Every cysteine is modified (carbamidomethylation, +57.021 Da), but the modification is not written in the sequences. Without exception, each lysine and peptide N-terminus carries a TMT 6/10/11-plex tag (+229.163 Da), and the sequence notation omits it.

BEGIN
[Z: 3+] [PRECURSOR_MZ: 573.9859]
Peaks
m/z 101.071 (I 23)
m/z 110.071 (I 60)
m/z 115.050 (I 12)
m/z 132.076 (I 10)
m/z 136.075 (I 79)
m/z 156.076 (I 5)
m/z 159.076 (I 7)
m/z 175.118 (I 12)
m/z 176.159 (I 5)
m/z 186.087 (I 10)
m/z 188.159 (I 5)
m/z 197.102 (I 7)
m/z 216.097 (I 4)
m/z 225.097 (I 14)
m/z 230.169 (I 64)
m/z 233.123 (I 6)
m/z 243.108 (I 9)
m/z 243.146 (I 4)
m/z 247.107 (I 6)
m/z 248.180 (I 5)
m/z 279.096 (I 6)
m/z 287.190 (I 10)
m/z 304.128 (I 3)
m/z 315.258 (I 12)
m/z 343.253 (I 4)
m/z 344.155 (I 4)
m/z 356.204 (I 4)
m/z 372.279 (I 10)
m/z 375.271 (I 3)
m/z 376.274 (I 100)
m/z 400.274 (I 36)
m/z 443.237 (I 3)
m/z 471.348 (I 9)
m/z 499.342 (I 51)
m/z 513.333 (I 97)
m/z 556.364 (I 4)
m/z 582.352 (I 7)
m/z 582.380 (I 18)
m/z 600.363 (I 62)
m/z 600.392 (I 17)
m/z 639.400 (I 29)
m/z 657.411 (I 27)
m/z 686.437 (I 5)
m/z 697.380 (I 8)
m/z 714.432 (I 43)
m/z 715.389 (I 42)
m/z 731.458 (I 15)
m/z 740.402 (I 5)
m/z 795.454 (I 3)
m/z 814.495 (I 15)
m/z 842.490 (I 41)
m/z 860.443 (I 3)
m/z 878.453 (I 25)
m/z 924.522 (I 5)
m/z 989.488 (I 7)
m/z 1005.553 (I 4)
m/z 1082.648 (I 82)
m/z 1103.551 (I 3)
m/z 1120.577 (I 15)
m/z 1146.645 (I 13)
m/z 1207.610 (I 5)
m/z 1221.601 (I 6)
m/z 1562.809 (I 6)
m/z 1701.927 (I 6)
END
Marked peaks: 376.274 y1, 513.333 y2, 600.363 y3, 715.389 y4, 878.453 y5, 1221.601 y9, 287.190 b1, 400.274 b2, 499.342 b3, 600.392 b4, 657.411 b5, 714.432 b6, 842.490 b7, 1005.553 b8, 1120.577 b9, 1207.610 b10, 582.352 y3-H2O, 697.380 y4-H2O, 860.443 y5-H2O, 989.488 y6-NH3, 582.380 b4-H2O, 639.400 b5-H2O, 1103.551 b9-NH3, 372.279 a2, 471.348 a3, 686.437 a6, 814.495 a7, 115.050 internal GG, 159.076 internal TG, 186.087 internal GQ, 197.102 internal SH-CO, 216.097 internal TGG, 225.097 internal SH, 243.108 internal GGQ, 279.096 internal YD, 344.155 internal TGGQ, 101.071 imm(Q), 110.071 imm(H), 136.075 imm(Y), 230.169 whole tag
Interpretation: GLVTGGQYDSHK - high, 99%
Modifications: only the fixed ones; Chemical formula: C70[13C]8H124N18[15N]2O23; Precursor mass error: +0.1 ppm; Bond coverage: 11 of 11; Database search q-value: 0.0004; Protein: Peptidase C1A papain C-terminal domain-containing protein (NEMVEDRAFT_v1g191860, A7SNX0); Residues: 89-100

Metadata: Organism of origin: Nematostella vectensis. Mesoglea decellularized with N-lauryl-sarcosinate and water washes; proteins solubilized in 1 M DTT at 90 °C, TCA precipitated, SP3 trypsin digestion, TMT10plex labelling pooled as TMT9plex, offline high pH RP fractionation, LC-MS/MS on Q Exactive. Sample conditions: material: decellularized mesoglea (extracellular matrix). The sample was digested using trypsin. Source instrument: Q Exactive.